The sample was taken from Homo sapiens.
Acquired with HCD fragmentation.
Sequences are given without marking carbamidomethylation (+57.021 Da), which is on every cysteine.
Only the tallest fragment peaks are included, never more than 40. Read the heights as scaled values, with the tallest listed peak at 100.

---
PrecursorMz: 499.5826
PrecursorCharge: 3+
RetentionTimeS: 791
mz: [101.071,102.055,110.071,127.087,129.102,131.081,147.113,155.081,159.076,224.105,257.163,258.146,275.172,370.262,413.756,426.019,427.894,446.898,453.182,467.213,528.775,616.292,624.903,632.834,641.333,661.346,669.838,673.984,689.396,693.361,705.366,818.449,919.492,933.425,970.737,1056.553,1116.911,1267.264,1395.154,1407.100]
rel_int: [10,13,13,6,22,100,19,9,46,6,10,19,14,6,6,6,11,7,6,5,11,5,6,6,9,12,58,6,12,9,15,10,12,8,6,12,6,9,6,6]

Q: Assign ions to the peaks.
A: 147.11 -> y1 +K, 275.17 -> y2 +Q, 689.40 -> y6, 919.49 -> y8 +TE, 1056.55 -> y9 +H, 528.78 -> y9++, 641.33 -> y11++ +PQ, 669.84 -> y12++ +G, 446.90 -> y12+++, 705.37 -> y13++ +A, 159.08 -> b2 +SA, 129.10 -> y1-H2O, 257.16 -> y2-H2O, 258.15 -> y2-NH3, 131.08 -> a2, 127.09 -> int(GP-CO), 155.08 -> int(GP), 101.07 -> immonium Q, 102.06 -> immonium E, 110.07 -> immonium H

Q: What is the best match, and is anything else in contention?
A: SAGPQHTEAETIQK
Assignment confidence: 99%
Alternative assignments: none